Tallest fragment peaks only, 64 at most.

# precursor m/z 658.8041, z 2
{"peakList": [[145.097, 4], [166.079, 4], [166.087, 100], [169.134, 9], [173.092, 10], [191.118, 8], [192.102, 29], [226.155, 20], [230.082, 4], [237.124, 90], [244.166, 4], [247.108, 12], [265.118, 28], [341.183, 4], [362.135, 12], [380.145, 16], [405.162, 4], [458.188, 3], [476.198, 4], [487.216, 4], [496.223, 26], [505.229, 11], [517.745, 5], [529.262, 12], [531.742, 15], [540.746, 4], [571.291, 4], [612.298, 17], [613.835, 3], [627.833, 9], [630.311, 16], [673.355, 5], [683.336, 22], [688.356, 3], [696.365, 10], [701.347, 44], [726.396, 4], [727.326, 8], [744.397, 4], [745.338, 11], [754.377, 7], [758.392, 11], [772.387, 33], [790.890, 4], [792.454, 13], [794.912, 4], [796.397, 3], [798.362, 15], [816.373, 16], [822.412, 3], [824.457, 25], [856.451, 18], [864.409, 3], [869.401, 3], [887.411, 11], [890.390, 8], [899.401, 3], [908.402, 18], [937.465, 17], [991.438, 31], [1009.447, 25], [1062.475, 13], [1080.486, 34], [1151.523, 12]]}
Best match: YTDPKSSETAAF, probability 99%
PTMs: none
Share of listed intensity explained: 58%
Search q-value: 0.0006
Protein: Retinoid-inducible serine carboxypeptidase (Scpep1, Q920A5)
Residues: 403-414
Residues the ladder does not order: Y1-T2, P4-E8
Explained peaks: 145.10 [int. TA-CO], 166.09 [y1], 173.09 [int. TA], 226.16 [int. PK], 237.12 [y2], 247.11 [b2-H2O], 265.12 [b2], 341.18 [int. DPK], 362.14 [b3-H2O], 380.15 [b3], 405.16 [int. SSET], 496.22 [b9-H2O 2+], 505.23 [b9 2+], 517.75 [y10-H2O 2+], 529.26 [int. PKSSE], 531.74 [b10-H2O 2+], 540.75 [b10 2+], 630.31 [int. PKSSET], 890.39 [b8-H2O], 908.40 [b8], 937.47 [y9], 991.44 [b9-H2O], 1009.45 [b9], 1062.48 [b10-H2O], 1080.49 [b10], 1151.52 [b11]

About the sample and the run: Take into account that no protease digestion was applied to these peptides. The experiment used Q Exactive as its mass spectrometer.